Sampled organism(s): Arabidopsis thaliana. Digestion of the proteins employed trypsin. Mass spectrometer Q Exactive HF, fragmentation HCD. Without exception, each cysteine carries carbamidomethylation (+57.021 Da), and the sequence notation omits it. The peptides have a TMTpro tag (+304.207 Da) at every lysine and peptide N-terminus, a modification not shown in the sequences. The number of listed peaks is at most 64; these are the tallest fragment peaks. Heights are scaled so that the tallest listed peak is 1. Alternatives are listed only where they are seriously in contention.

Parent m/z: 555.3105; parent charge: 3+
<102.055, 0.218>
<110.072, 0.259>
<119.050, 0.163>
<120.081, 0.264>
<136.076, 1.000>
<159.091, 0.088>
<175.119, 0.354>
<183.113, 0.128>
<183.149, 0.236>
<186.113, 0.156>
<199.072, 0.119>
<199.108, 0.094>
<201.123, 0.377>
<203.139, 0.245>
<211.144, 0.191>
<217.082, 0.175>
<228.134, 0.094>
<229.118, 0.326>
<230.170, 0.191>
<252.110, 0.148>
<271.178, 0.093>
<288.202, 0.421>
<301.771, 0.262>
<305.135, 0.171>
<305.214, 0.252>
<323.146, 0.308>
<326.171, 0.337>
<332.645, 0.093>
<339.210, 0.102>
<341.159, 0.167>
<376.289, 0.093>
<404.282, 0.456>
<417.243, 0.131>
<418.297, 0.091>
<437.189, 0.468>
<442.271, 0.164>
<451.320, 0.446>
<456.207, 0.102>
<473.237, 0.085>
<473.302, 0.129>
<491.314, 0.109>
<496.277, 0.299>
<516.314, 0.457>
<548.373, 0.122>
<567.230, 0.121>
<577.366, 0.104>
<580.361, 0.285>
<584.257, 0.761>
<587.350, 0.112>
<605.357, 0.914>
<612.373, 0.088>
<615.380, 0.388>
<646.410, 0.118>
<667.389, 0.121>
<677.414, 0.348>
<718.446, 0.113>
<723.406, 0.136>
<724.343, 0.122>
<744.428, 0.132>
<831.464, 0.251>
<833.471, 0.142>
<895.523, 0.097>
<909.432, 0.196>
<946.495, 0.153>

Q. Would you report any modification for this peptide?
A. Modifications to report: none.

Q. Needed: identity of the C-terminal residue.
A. R, that is, arginine.

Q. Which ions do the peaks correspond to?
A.
175.12,y1
288.20,y2
417.24,y3
516.31,y4
615.38,y5
744.43,y6
831.46,y7
946.50,y8
404.28,b1
491.31,b2
605.36,b3
718.45,b4
833.47,b5
271.18,y2-17
473.30,b2-18
587.35,b3-18
376.29,a1
577.37,a3
102.06,imm. E
305.21,cleaved tag

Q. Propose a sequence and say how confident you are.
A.
1. VSNLDSEVVELR | firm

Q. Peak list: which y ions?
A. y1, y2, y3, y4, y5, y6, y7 and y8.

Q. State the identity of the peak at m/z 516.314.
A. At m/z 516.314: y4, corresponding to the last 4 residues (VELR), charge 1+.

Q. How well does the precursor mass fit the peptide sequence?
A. Calculation gives m/z 555.3110, hence an error of -1.0 ppm.

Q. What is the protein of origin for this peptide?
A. (thale cress) hypothetical protein (At1g16520, A0A178W1A5), residues 41 to 52.